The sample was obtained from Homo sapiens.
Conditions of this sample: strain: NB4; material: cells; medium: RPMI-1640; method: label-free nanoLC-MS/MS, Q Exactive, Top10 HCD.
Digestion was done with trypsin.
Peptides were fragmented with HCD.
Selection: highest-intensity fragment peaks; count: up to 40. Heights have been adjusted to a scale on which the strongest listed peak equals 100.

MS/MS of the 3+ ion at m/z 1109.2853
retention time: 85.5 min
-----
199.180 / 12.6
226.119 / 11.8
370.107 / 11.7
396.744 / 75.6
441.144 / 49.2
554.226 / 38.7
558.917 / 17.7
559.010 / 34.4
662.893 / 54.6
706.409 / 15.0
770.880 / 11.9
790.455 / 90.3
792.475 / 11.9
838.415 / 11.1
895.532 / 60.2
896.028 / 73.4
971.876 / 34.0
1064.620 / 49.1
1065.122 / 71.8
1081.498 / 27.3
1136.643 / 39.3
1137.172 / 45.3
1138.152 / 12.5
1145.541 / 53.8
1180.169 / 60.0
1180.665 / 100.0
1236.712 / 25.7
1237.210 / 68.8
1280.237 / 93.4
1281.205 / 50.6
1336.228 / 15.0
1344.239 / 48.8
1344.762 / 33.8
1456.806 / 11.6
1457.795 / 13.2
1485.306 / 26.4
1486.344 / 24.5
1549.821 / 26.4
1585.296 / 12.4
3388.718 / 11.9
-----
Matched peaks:
m/z 199.180: a2+
m/z 226.119: internal PQ
m/z 396.744: y7++
m/z 662.893: y12++
m/z 706.409: y13++
m/z 790.455: y15++
m/z 792.475: y7+
m/z 895.532: y17++
m/z 896.028: y17++ isotope
m/z 1064.620: y20++
m/z 1065.122: y20++ isotope
m/z 1136.643: y22++
m/z 1180.169: y23++
m/z 1180.665: y23++ isotope
m/z 1236.712: y24++
m/z 1237.210: y24++ isotope
m/z 1280.237: y25++
m/z 1344.239: y26++
m/z 1456.806: y28++
m/z 1485.306: y29++
m/z 1549.821: y30++
Peptide call: ILEGPQQSLSGSPLQPIPASPPPQIPPGLRPR with an M+1 precursor - 0.90
Modifications: none
Chemical formula: C150H246N42O43
Explained intensity: 67%
Bond coverage: 14 of 31
Protein match: DNA-directed RNA polymerase I subunit RPA34 (POLR1G, O15446)
Position in protein: 117-148
Organism: Homo sapiens
Order not shown by the fragments: P5-Q6, G11-S12, P13-Q15, P16-I17, P18-A19, P21-I25, P26-R32